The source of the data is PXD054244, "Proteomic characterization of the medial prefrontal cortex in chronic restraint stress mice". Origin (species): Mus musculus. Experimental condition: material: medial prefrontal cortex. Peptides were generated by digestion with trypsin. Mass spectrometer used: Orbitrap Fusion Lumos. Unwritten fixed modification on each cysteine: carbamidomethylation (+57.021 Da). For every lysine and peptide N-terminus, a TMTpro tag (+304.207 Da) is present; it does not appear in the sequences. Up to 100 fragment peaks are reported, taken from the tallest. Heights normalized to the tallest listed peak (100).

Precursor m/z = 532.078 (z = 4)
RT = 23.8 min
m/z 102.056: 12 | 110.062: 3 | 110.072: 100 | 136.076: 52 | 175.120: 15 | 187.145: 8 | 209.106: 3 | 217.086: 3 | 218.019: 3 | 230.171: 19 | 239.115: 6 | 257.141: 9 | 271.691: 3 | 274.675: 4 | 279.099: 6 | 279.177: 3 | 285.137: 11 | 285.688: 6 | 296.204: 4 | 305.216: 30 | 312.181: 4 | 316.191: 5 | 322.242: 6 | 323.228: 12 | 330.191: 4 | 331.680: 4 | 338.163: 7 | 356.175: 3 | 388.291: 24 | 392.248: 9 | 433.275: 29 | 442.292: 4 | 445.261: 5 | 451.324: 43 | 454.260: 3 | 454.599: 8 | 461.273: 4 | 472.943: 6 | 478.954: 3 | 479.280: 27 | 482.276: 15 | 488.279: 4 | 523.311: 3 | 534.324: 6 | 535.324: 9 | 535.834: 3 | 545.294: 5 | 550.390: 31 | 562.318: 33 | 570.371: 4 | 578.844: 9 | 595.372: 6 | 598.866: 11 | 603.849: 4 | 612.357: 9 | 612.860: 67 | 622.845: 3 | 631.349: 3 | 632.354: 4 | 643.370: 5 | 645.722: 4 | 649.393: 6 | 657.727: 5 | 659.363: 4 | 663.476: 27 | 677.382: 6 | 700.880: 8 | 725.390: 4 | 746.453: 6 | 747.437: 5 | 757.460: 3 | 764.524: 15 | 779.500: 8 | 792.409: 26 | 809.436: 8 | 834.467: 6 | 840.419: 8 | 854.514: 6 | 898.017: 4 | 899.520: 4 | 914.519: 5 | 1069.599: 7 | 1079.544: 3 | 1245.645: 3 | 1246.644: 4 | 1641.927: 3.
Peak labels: y1 (451.324) | y2 (550.390) | y3 (663.476) | y4 (764.524) | b1 (392.248) | b2 (479.280) | b4 (677.382) | b5 (792.409) | b6(2+) (612.860) | b7(3+) (454.599) | b8(3+) (488.279) | y5-H2O(2+) (442.292) | b2-H2O (461.273) | b6-H2O(2+) (603.849) | internal-HT (239.115) | internal-KH (570.371) | immonium H (110.072) | cleaved tag (305.216)
Candidates, best first:
1. SSPTDKHTLVK (99%)
PTMs: only the fixed ones
Intensity explained: 45%
Cleavages seen: 9 of 10
Order not fixed by the main ion series: P3-T4